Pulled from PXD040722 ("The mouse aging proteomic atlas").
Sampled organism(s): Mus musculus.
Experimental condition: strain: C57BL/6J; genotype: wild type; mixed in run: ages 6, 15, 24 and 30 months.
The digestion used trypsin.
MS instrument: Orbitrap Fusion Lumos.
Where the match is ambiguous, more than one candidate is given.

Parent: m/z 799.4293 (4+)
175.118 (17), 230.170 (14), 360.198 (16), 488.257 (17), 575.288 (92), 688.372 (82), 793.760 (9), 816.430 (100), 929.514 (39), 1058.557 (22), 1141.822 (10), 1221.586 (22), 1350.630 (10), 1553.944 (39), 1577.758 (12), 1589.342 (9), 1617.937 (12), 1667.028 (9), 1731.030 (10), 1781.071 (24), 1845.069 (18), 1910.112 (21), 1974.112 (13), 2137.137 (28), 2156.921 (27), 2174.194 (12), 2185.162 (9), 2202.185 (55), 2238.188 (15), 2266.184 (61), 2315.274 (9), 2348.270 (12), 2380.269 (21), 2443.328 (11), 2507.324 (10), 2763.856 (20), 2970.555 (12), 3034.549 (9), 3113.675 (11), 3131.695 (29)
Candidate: (+304.21)-K(+304.21)K(+304.21)M(+15.99)EGDLNEM(+31.99)EIQLSQANR
Confidence: 90%
Theoretical neutral mass: 3193.6893 Da; Precursor error: -0.4 ppm; Matched intensity: 81%; Bond coverage: 12 of 18; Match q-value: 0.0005
Assignments: y1 (175.118), y3 (360.198), y4 (488.257), y5 (575.288), y6 (688.372), y7 (816.430), y8 (929.514), y9 (1058.557), y10 (1221.586), y11 (1350.630), y13 (1577.758), b6 (1617.937), b7 (1731.030), b8 (1845.069), b9 (1974.112), b10 (2137.137), b11 (2266.184), b12^3 (793.760), b13 (2507.324), b6-CH4SO (1553.944), b7-CH4SO (1667.028), b8-CH4SO (1781.071), b9-CH4SO (1910.112), b11-CH4SO (2202.185), b12-CH4SO (2315.274), b13-CH4SO (2443.328), a2 (1141.822), a11 (2238.188)